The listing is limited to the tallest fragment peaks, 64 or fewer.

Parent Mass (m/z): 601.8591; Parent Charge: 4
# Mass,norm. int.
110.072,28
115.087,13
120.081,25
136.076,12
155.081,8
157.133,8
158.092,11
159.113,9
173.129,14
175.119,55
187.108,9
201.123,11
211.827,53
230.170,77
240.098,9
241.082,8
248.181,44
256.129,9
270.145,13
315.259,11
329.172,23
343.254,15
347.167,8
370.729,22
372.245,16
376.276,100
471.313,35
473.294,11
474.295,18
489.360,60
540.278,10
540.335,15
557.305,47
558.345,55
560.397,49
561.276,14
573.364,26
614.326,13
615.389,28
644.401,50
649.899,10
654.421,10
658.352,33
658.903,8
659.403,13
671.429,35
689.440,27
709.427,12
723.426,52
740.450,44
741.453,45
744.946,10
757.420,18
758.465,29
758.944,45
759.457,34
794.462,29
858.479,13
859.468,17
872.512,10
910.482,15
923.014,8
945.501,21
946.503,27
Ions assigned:
mz,ion
376.276,y1 +K(+229.16)
489.360,y2 +L
560.397,y3 +A
689.440,y4 +E
343.254,b1 +(+229.16)-I
474.295,b2 +M
573.364,b3 +V
644.401,b4 +A
872.512,b6 +ID
615.389,b7²⁺ +K(+229.16)
658.903,b8²⁺ +S
723.426,b9²⁺ +E
758.944,b10²⁺ +A
794.462,b11²⁺ +A
923.014,b13²⁺ +QE
671.429,y4-H2O
649.899,b8-H2O²⁺
315.259,a1
230.170,whole tag
Proposed peptide: (+229.16)-IMVAIDK(+229.16)SEAAQEALK(+229.16) (0.99)
Mods: a TMT 6/10/11-plex tag on the N-terminus, a TMT 6/10/11-plex tag on K7 and a TMT 6/10/11-plex tag on K16
Calculated mass: 2403.4016 Da
Backbone bonds with an ion: 14 of 15
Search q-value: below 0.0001
Neutral mass: 2403.407 Da
Stretches of unproven order: I5-D6
Looks chimeric with: (+229.16)-AAVSLSVSTVTPLGDR, charge 3, m/z 601.35; its peaks: y1 175.119, y3 347.167, b2 372.245, b3 471.313, y5 557.305, b4 558.345, y6 658.352, y7 757.420, b6 758.465, y9 945.501

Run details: The sample originates from Synechococcus elongatus PCC 7942 = FACHB-805. The sample: strain: PCC 7942; method: TMT labelling, nanoLC-MS/MS Q Exactive HF-X, HCD DDA; mixed conditions: uninduced, 2 h induced, 4 h induced degron system (3 replicates each). The proteins were cleaved with trypsin.